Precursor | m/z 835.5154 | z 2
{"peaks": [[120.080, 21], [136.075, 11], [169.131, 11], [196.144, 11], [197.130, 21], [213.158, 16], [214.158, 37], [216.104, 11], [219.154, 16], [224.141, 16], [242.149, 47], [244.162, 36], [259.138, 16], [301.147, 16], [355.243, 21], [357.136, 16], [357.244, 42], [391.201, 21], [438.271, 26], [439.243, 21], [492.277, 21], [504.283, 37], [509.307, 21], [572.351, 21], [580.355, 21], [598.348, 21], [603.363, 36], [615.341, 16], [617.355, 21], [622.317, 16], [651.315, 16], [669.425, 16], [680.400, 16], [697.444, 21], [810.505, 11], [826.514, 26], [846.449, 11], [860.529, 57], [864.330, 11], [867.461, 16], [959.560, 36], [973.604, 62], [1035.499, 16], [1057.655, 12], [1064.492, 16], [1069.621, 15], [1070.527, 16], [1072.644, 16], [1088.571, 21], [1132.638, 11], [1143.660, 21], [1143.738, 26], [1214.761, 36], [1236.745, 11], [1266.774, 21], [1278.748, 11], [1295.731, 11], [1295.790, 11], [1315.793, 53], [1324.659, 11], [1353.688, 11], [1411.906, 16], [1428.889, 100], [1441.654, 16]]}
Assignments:
mz,ion
244.162,y2 +PK
357.244,y3 +L
860.529,y7
973.604,y8 +L
572.351,y10^2 +AV
1214.761,y11 +A
1315.793,y12 +T
1428.889,y13 +L
242.149,b2 +QI
598.348,b6
810.505,b8 +VL
224.141,b2-H2O
438.271,b4-H2O
509.307,b5-H2O
580.355,b6-H2O
680.400,b7-NH3
1069.621,b10-H2O
1295.790,b12-H2O
214.158,a2
826.514,p-H2O^2
213.158,internal VL
504.283,internal LYNI
136.075,immonium Y
Best hit: QILTAAVLYNIILPK [secure, 98%]
Molecular formula: C80H136N18O20; Theoretical neutral mass: 1669.0178 Da; Precursor error: -0.9 ppm; Share of listed intensity explained: 51%; Bond coverage: 9 of 14; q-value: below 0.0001; Measured neutral mass: 1669.016 Da; Order not fixed by the main ion series: Q1-I2, Y9-I12, P14-K15

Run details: The specimen is from Sus scrofa domesticus. The study compares the proteome of fresh and frozen-thawed boar spermatozoa taken from the cauda epididymis and from the ejaculate of the same boars, which differ in how well they survive freezing. Four sperm sources (fresh and frozen-thawed, epididymal and ejaculated) were quantified by SWATH with three technical replicates each. Sample conditions: material: spermatozoa. Cleaved with trypsin. Note that the instrument was TripleTOF 5600.